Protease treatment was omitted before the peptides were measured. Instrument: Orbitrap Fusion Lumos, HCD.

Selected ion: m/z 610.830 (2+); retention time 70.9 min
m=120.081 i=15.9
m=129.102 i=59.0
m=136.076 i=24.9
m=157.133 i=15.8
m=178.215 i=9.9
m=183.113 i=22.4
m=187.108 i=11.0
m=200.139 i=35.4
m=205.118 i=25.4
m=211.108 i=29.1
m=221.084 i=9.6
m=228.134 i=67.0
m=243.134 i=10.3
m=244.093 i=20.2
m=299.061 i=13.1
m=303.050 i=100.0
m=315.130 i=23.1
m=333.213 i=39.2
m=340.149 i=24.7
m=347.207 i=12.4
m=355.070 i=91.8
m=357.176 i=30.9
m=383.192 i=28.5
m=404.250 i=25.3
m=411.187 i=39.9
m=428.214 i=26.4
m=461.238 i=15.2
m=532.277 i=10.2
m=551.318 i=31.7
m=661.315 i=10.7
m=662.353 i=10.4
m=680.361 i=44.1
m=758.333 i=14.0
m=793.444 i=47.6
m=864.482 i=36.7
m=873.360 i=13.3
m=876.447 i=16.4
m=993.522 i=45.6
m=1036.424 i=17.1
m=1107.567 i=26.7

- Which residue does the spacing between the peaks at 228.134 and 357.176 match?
  The residue matching the gap of 129.042 is glutamate (E), residue mass 129.043.

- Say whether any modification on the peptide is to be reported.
  No, there is none to report.

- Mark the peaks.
  205.118: y2; 333.213: y3; 404.250: y4; 551.318: y5; 680.361: y6; 793.444: y7; 864.482: y8; 993.522: y9; 1107.567: y10; 228.134: b2; 357.176: b3; 428.214: b4; 187.108: y2-H2O; 662.353: y6-H2O; 211.108: b2-NH3; 340.149: b3-NH3; 411.187: b4-NH3; 200.139: a2; 243.134: int. LE; 244.093: int. NE; 315.130: int. NEA; 347.207: int. FAK; 461.238: int. ALEF; 120.081: Imm-F

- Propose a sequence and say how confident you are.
  LNEALEFAKSV (0.99)

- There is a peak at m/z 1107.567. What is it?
  The signal at m/z 1107.567 corresponds to y10, namely the last 10 residues (NEALEFAKSV), charge 1+.